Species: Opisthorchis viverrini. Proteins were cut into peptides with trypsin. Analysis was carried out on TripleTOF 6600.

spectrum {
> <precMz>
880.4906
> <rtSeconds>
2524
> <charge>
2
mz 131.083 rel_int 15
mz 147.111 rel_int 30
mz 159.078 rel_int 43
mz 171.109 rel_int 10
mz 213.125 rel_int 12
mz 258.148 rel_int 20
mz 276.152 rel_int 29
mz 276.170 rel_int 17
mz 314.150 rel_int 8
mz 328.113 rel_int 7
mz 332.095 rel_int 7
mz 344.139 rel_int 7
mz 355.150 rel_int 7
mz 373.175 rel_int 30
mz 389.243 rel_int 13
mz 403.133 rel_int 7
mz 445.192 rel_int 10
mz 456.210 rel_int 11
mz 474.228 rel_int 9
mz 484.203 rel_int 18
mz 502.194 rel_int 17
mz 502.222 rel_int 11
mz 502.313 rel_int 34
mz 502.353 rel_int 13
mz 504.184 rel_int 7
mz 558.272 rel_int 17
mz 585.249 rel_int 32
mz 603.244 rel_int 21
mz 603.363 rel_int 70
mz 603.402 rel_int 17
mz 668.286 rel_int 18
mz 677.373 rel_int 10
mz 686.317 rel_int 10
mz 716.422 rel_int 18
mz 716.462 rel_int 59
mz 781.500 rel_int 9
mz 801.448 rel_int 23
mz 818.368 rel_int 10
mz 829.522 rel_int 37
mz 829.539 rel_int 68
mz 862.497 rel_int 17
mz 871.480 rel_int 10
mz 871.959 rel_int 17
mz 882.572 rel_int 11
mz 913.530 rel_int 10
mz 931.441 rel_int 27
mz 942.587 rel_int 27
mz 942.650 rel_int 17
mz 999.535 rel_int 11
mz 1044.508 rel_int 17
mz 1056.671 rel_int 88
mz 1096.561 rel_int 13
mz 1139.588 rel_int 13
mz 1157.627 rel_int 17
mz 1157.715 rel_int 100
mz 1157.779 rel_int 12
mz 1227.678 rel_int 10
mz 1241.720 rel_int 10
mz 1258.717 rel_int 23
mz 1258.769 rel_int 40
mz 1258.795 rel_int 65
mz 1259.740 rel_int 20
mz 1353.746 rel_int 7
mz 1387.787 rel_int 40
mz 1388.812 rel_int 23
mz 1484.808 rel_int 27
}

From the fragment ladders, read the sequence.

For precursor m/z 880.4906 and charge 2+: neutral mass 1758.967 Da.

y series (read from the C-terminus; start 19.018, water plus a proton):
y1 147.111: +128.093 = K
y2 276.152: +129.041 = E
y3 389.243: +113.091 = L/I
y4 502.313: +113.070 = L/I
y5 603.363: +101.050 = T
y6 716.462: +113.099 = L/I
y7 829.539: +113.077 = L/I
y9 1056.671: +227.132 = perhaps A + R, or L/I + N, or Q + V (order unknown)
y10 1157.715: +101.044 = T
y11 1258.769: +101.054 = T
MH+ exceeds the last y ion by 501.20, corresponding to unidentified residues

b series, N-terminal end first, starting from the mass of a proton (1.007):
b2 159.078: +158.071 = perhaps A + S, or G + T (order unknown)
b3 258.148: +99.070 = V
b4 373.175: +115.027 = D
b5 502.222: +129.047 = E
b ion 818.368: +316.146 = perhaps C(+57.02) + R (order unknown)
b ion 931.441: +113.073 = L/I
b ion 1044.508: +113.067 = L/I
b ion 1484.808: +440.300 = unidentified residues
Remaining mass between the last b ion and MH+ - H2O: 257.16 = perhaps E + K, or R + T (order unknown)

From b 818.368, y 1056.671 and the neutral mass: 114.06 = N

Reading, N- to C-terminus: {158.071}VDETTNLLLTLLEK (unresolved stretches are given as masses). Each L may be isoleucine.

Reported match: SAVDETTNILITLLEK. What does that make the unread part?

158.071 Da is SA, whose residues add up to 158.069.
The peptide's calculated mass is 1758.961 Da.

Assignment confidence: 99%
Fragment annotation:
y10+ 1157.715
y9+ 1056.671
y5+ 603.363
y7+ 829.539
y6+ 716.462
b2+ 159.078
y12+ 1387.787
y11+ 1258.769
y4+ 502.313
b6-H2O+ 585.249
y1+ 147.111
b4+ 373.175
y2+ 276.152
b9+ 931.441
b14+ 1484.808
y14++ 801.448
y12+ 13C 1388.812
b6+ 603.244
b3+ 258.148
b5-H2O+ 484.203
p-NH3++ 871.959
y8+ 942.650
b10+ 1044.508
b11+ 1157.627
a2+ 131.083
y3+ 389.243
b11-H2O+ 1139.588
b5+ 502.222
y11-NH3+ 1241.720
internal-VDET 445.192
b7-H2O+ 686.317
b8+ 818.368
p-H2O++ 871.480
a5+ 474.228
b4-H2O+ 355.150
b13-H2O+ 1353.746